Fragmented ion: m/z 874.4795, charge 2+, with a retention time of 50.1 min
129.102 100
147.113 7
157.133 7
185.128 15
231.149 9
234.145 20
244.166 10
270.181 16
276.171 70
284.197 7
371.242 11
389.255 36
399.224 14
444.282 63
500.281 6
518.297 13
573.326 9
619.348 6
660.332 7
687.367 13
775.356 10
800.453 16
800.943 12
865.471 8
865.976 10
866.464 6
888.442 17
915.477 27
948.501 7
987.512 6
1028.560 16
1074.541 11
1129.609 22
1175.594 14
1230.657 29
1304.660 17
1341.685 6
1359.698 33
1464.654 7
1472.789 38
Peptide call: FKIETTIDLNEPLSK [0.99]
Mods: none
Formula: C79H130N18O26
Calculated monoisotopic mass: 1746.9404 Da
Mass error: +2.3 ppm
Matched intensity: 76%
Bond coverage: 13 of 14
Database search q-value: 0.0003
Species: Psylliodes chrysocephalus
Peaks accounted for:
129.102,y1-H2O
147.113,y1
234.145,y2
276.171,b2
371.242,b3-H2O
389.255,b3
444.282,y4
518.297,b4
573.326,y5
619.348,b5
687.367,y6
800.453,y7
800.943,y14²⁺
865.471,precursor-H2O²⁺
865.976,precursor-H2O²⁺ 13C
915.477,y8
948.501,b8
1028.560,y9
1129.609,y10
1230.657,y11
1341.685,y12-H2O
1359.698,y12
1472.789,y13

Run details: The specimen is from Psylliodes chrysocephalus. Protease used: trypsin. Instrument: Q Exactive (fragmentation by HCD).